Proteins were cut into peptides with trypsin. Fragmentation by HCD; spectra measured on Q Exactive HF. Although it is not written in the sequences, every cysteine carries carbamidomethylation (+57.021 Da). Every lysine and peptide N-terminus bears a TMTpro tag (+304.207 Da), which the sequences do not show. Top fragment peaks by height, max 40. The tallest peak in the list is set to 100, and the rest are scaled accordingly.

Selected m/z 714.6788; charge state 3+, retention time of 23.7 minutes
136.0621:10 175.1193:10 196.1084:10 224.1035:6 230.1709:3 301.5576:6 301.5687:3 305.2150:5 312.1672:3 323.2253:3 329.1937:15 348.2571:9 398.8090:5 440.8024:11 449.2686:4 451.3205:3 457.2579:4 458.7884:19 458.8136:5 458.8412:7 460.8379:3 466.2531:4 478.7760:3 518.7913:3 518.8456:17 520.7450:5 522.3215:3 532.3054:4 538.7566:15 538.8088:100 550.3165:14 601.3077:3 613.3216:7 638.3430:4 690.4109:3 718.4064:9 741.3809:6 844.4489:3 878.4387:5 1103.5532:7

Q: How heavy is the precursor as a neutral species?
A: 2141.015 Da, which is the difference m/z − 1.00728 multiplied by 3.

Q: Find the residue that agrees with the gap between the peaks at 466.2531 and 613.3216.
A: The separation is 147.0685, consistent with phenylalanine (F) at residue mass 147.0684.

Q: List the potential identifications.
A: {"GSTPAGS[Phospho]PPQHQFHPGR": 0.99}

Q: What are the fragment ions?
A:
329.1937 y3
550.3165 b3
175.1193 y1
718.4064 b5
613.3216 y5
1103.5532 y9
741.3809 y6
878.4387 y7
305.2150 cleaved tag
532.3054 b3-H2O
466.2531 y4
449.2686 b2
312.1672 y3-NH3
844.4489 b7-H3PO4
690.4109 a5
522.3215 a3

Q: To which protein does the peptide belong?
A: Terminal nucleotidyltransferase 4A (Tent4a, Q6PB75), residues 164 to 180.

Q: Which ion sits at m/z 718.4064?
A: Identity of m/z 718.4064: b5 - the first 5 residues (GSTPA), charge 1+.